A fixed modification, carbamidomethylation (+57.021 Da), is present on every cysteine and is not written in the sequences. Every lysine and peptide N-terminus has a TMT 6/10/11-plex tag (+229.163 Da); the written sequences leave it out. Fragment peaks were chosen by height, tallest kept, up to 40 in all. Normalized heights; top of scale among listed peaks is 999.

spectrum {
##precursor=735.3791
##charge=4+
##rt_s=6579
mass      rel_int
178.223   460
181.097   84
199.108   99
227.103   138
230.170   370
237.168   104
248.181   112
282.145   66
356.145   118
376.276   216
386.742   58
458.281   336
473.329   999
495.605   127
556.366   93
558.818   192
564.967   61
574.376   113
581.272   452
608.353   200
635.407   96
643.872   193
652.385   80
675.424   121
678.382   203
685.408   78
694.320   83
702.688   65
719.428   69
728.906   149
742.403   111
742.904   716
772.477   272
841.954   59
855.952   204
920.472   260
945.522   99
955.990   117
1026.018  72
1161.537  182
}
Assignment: SSPKEEVAS[Phospho]EPEEAASPTTPK, 99%
Share of listed intensity explained: 64% | Protein match: Nucleolar protein 56 (Nop56, Q9D6Z1) | Species: Mus musculus | Residues the ladder does not order: S1-E6, S9-S16
Assignments:
| m/z | ion |
|---|---|
| 376.276 | y1 |
| 473.329 | y2 |
| 237.168 | y2^2 |
| 574.376 | y3 |
| 675.424 | y4 |
| 772.477 | y5 |
| 386.742 | y5^2 |
| 558.818 | b6^2 |
| 608.353 | b7^2 |
| 643.872 | b8^2 |
| 556.366 | y3-H2O |
| 678.382 | b9-H3PO4^2 |
| 742.904 | b10-H3PO4^2 |
| 855.952 | b12-H3PO4^2 |
| 920.472 | b13-H3PO4^2 |
| 955.990 | b14-H3PO4^2 |
| 181.097 | int. PT-H2O |
| 199.108 | int. PT |
| 227.103 | int. EP |
| 356.145 | int. EPE |
| 230.170 | tag ion |

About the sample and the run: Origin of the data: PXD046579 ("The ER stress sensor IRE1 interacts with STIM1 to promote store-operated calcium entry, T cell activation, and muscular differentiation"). The material is from Mus musculus. The sample: strain: mouse embryonic fibroblasts; material: cells; medium: 25 mM glucose medium; extract: Fe-NTA phosphopeptide enrichment; mixed genotypes: IRE1 knockout and IRE1 knockout with IRE1-HA re-expression. For digestion, trypsin was used. The peptide ions were fragmented by HCD; the mass spectrometer was Orbitrap Fusion Lumos.